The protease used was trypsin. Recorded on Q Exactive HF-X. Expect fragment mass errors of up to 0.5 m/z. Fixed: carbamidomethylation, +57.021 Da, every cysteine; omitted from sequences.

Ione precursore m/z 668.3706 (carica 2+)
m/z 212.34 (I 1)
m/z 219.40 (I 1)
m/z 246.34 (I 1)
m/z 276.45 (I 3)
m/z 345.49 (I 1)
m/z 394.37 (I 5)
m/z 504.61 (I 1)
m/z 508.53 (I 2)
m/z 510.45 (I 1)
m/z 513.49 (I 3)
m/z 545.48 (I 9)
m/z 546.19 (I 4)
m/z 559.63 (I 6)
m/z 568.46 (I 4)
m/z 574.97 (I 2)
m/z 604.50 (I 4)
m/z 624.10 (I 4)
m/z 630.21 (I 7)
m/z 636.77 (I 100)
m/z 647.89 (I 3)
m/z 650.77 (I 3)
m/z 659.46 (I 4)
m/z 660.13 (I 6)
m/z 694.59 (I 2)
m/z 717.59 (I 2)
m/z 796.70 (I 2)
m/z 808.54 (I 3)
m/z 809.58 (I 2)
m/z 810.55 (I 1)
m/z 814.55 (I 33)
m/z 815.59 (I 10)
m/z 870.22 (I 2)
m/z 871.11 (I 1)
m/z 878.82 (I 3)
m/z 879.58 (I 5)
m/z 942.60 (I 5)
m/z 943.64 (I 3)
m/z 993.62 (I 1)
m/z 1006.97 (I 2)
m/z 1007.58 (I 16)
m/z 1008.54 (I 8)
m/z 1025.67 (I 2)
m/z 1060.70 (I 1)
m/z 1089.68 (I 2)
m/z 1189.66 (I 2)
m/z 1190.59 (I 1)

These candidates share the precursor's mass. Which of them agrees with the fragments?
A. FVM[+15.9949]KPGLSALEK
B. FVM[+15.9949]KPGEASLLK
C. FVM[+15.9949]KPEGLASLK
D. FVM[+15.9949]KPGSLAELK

Option A, FVM[+15.9949]KPGLSALEK. Matched b and y ions: 10 for A, 8 for B, 7 for C and 8 for D.

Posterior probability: 0.99
Matched peaks:
- 276.45: y2
- 394.37: b3
- 545.48: y10++
- 796.70: y8-H2O
- 814.55: y8
- 815.59: y8 13C
- 942.60: y9
- 943.64: y9 13C
- 1060.70: b10
- 1189.66: b11
- 1190.59: b11 13C